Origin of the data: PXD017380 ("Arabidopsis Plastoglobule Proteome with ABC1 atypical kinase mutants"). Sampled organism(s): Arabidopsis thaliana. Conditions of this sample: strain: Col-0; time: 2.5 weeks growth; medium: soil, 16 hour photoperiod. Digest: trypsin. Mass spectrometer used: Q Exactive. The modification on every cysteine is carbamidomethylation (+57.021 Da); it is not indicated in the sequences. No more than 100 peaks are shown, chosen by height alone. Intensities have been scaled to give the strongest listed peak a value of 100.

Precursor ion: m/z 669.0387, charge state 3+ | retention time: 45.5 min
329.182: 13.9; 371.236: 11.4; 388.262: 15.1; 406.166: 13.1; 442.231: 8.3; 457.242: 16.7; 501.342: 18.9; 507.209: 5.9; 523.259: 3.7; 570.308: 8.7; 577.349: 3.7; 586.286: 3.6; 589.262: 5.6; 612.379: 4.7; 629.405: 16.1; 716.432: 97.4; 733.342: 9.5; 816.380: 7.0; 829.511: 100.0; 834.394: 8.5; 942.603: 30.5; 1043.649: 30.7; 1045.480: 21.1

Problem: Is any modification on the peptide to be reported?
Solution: No reportable modification.

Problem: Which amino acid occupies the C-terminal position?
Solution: Residue: lysine (K).

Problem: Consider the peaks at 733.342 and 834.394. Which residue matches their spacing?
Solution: The residue matching the gap of 101.052 is threonine (T), residue mass 101.048.

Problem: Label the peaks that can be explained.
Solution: 388.262 (y3) | 501.342 (y4) | 629.405 (y5) | 716.432 (y6) | 829.511 (y7) | 942.603 (y8) | 1043.649 (y9) | 733.342 (b6) | 834.394 (b7) | 371.236 (y3-17) | 612.379 (y5-17) | 577.349 (y10-18^2) | 457.242 (b4-18) | 586.286 (b5-18) | 816.380 (b7-18) | 1045.480 (b9-18) | 329.182 (int. LSQ) | 406.166 (int. FEE) | 507.209 (int. FEET)

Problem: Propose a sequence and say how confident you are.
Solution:
1. EVVFEETQTLLSQIQLK (very strong)